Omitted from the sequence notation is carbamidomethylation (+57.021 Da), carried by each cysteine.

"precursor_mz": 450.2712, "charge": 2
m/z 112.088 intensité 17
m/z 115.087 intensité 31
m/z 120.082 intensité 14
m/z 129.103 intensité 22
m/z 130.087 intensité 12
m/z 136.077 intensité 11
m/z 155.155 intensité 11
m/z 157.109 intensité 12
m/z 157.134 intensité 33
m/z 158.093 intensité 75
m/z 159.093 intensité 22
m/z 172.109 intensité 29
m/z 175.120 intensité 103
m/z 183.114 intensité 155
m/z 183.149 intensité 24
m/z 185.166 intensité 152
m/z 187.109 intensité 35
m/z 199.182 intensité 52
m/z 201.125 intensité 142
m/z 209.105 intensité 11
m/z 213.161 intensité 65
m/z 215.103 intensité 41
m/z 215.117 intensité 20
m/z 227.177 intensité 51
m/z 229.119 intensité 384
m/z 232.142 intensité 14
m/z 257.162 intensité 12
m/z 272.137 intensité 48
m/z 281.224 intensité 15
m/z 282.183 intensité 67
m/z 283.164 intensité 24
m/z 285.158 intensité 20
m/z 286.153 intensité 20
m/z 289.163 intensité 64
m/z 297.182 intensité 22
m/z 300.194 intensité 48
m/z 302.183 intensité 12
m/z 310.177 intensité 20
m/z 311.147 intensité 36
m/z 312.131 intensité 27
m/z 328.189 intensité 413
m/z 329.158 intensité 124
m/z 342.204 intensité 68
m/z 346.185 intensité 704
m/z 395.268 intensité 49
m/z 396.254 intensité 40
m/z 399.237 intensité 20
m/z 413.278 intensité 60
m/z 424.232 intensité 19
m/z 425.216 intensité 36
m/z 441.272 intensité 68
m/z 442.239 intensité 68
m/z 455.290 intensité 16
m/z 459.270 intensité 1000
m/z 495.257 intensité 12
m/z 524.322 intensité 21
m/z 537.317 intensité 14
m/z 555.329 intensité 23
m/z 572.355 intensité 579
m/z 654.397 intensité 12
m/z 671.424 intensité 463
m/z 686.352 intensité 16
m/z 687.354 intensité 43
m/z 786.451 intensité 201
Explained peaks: 175.120: y_1 +R; 232.142: y_2 +G; 289.163: y_3 +G; 346.185: y_4 +G; 459.270: y_5 +L; 572.355: y_6 +I; 671.424: y_7 +V; 786.451: y_8 +D; 229.119: b_2 +ID; 328.189: b_3 +V; 441.272: b_4 +I; 157.109: y_1-H2O; 158.093: y_1-NH3; 215.117: y_2-NH3; 272.137: y_3-NH3; 329.158: y_4-NH3; 442.239: y_5-NH3; 555.329: y_6-NH3; 654.397: y_7-NH3; 310.177: b_3-H2O; 201.125: a_2; 300.194: a_3; 413.278: a_4; 185.166: int. VI-CO; 187.109: int. DV-CO; 199.182: int. IL-CO; 213.161: int. VI; 215.103: int. DV; 227.177: int. IL; 285.158: int. LGGG; 112.088: Imm-R-NH3
Rank 1: IDVILGGGR
P(correct): 0.99
Modified residues: none
Precursor mass error: +4.7 ppm
Explained intensity: 84%
Precursor neutral mass: 898.528 Da
Order not fixed by the main ion series: none

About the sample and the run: Species of origin: Homo sapiens. The method of fragmentation was HCD.